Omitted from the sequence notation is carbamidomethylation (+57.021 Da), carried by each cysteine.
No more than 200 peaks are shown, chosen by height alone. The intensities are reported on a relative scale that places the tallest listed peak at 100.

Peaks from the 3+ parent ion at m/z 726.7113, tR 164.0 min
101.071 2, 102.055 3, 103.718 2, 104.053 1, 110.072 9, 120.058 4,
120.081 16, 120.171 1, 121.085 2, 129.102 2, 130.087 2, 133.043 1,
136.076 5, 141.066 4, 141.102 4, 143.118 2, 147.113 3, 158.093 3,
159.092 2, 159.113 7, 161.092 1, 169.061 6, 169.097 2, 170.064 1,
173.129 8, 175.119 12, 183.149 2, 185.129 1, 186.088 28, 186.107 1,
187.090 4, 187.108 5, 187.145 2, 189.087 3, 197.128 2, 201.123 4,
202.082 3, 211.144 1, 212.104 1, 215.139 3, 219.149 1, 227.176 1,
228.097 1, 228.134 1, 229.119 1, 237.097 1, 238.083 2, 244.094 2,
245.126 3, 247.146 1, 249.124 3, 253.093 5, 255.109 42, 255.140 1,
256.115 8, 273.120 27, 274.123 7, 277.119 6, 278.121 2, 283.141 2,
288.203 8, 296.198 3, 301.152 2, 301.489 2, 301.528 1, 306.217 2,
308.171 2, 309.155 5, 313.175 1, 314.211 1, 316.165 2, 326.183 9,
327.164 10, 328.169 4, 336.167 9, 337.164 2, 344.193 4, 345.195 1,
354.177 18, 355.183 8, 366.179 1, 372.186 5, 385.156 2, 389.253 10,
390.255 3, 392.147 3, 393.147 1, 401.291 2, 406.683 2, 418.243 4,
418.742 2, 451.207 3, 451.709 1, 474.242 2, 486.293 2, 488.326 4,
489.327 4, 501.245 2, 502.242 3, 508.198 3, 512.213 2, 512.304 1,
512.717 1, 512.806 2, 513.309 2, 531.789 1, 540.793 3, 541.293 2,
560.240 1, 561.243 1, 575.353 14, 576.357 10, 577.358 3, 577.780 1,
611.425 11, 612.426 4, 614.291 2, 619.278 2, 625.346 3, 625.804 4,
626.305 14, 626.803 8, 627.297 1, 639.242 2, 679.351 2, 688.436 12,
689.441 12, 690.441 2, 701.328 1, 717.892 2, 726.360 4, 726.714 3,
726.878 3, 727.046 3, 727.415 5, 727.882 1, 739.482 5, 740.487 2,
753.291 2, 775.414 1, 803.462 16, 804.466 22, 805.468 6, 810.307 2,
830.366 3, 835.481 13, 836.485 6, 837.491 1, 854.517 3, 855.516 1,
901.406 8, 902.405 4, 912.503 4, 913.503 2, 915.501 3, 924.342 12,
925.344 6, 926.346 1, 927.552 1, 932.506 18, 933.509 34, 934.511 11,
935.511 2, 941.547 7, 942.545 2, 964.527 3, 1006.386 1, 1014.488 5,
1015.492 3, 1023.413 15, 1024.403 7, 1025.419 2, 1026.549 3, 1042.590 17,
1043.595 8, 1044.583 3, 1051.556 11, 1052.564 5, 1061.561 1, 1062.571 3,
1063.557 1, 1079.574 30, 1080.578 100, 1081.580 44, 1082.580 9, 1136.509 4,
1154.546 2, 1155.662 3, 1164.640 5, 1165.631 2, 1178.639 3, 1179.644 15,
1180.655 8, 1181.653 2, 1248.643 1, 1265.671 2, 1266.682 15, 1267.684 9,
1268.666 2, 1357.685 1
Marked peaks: immonium F (120.081), y7 (835.481), y1 (175.119), y9 (1051.556), immonium H (110.072), b8 (901.406), y2 (288.203), y7 isotope (836.485), b9 (1014.488), y9 isotope (1052.564), y10 (1164.640), b2 (253.093), y7^2 (418.243), b8 isotope (902.405), y5 (625.346), immonium E (102.055), parent^3 isotope (727.046), y8 (964.527), b8^2 (451.207), b9 isotope (1015.492), b7 (830.366), parent^3 (726.714), y1-NH3 (158.093), b7-H2O^2 (406.683), b5 (614.291), immonium F isotope (121.085), y7^2 isotope (418.742), y5^2 (313.175), y7 2nd isotope (837.491), b8^2 isotope (451.709), b3 (366.179), b6 (701.328)
Candidate sequences:
- HDITFSEALLSEPLHAELR (confidence 90%)
Error: +0.2 ppm | Intensity explained: 13% | Backbone bonds with an ion: 13 of 18 | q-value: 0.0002 | Protein's organism: Gallus gallus | Precursor neutral mass: 2177.112 Da
Probable second peptide in the scan: ANSVFEDLSVTLR/2 at m/z 725.88, with b2 (186.088), b3 (273.120), b4 (372.186), y3 (389.253), y5 (575.353), y6 (688.436), y7 (803.462), y8 (932.506), y9 (1079.574), y10 (1178.639), y11 (1265.671)

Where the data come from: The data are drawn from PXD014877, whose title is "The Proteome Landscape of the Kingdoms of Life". Sample details: organism: Gallus gallus; fraction: high-pH fraction 7. Digestion was done with trypsin. The peptide ions were fragmented by HCD; the mass spectrometer was Q Exactive.